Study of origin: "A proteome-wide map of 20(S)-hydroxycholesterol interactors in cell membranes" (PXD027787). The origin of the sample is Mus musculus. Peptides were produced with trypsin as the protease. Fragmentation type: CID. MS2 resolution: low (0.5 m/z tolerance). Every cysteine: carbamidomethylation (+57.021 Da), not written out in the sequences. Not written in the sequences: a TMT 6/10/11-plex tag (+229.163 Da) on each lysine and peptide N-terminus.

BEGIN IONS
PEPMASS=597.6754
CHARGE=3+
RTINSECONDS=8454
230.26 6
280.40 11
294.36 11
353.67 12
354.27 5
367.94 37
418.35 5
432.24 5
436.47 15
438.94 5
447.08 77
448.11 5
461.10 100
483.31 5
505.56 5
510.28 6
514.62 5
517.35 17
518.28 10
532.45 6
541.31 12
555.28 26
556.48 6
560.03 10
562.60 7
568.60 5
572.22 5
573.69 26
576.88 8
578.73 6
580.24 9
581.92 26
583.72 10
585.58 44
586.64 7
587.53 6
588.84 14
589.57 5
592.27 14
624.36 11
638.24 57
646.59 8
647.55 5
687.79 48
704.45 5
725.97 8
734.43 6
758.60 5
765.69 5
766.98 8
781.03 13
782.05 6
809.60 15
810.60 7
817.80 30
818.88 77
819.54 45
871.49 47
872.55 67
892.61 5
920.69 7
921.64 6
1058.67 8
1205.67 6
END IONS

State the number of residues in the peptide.
10 residues in total.

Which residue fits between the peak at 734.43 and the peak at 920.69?
A gap of 186.26 fits tryptophan (W), residue mass 186.08.

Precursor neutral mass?
1790.004 Da, found by subtracting 1.00728 from the m/z and multiplying the difference by 3.

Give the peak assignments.
418.35 y3+ +WGR, 517.35 y4+ +V, 871.49 y7+ +PQE, 436.47 y7++, 294.36 b1++ +K, 734.43 b2+ +F, 367.94 b2++, 920.69 b3+ +W, 461.10 b3++, 573.69 b5++ +PQ, 638.24 b6++ +E, 687.79 b7++ +V, 892.61 a3+

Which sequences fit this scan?
KFWPQEVWGR (0.98)

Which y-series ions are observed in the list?
y3, y4 and y7.

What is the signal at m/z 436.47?
The identity of the m/z 436.47 peak is y7++: the last 7 residues (PQEVWGR), charge 2+.

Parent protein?
Squalene synthase (Fdft1, P53798), residues 229 to 238; the same sequence is also encoded elsewhere (other genes: 1).